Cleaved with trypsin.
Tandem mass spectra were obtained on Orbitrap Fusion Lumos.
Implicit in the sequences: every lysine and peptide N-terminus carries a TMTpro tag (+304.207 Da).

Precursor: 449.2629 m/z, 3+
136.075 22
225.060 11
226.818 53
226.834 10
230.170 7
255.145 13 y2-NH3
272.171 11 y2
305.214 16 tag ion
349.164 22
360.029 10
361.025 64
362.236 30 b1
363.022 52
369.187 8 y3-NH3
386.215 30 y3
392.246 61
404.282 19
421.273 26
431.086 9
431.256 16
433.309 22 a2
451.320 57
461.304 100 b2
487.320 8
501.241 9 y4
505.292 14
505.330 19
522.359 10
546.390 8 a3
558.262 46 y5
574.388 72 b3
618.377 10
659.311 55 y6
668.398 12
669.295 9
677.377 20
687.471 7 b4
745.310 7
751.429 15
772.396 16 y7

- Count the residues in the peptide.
  Length: 10 residues.

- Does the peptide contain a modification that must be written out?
  No modifications to list.

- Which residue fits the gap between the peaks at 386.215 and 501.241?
  Measured gap 115.026 versus residue mass 115.027: a match to aspartate (D).

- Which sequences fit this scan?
  GVILTGDNPR, 0.99